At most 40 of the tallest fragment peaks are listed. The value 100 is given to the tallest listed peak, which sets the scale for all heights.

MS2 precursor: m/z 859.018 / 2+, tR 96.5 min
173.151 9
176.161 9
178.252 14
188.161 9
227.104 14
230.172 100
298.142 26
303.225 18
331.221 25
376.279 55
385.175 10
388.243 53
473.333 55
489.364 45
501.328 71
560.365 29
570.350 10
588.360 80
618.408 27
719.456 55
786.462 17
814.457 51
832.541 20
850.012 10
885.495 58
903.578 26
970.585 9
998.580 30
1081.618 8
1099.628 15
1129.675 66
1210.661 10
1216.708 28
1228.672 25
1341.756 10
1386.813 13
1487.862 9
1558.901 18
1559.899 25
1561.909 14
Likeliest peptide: [+229.1629]-TGLSPEAITELK[+229.1629]
Posterior probability: 99%
Other contenders: none
Mods: a TMT 6/10/11-plex tag on the N-terminus and a TMT 6/10/11-plex tag on K12 | Calculated mass: 1716.0075 Da | Share of listed intensity explained: 91% | Cleavages seen: 10 of 11 | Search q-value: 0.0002 | Protein: Ig domain protein (Dhaf_4481, B8FWI4) | Species: Desulfitobacterium hafniense | Residues the ladder does not order: P5-E6
Fragment assignments: y1 (376.279), y2 (489.364), y3 (618.408), y4 (719.456), y5 (832.541), y6 (903.578), y8 (1129.675), y9 (1216.708), y11 (1386.813), b1 (331.221), b2 (388.243), b3 (501.328), b4 (588.360), b6 (814.457), b7 (885.495), b8 (998.580), b9 (1099.628), b10 (1228.672), b11 (1341.756), b4-H2O (570.350), b9-H2O (1081.618), b10-H2O (1210.661), a1 (303.225), a3 (473.333), a4 (560.365), a6 (786.462), a8 (970.585), precursor-H2O^2+ (850.012), int(PE) (227.104), int(PEA) (298.142), int(SPEA) (385.175), whole tag (230.172)

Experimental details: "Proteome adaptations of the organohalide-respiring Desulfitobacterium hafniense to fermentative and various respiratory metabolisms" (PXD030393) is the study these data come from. Sample species: Desulfitobacterium hafniense DCB-2. Digestion was done with trypsin. MS instrument: Orbitrap Fusion Lumos | fragmentation: HCD.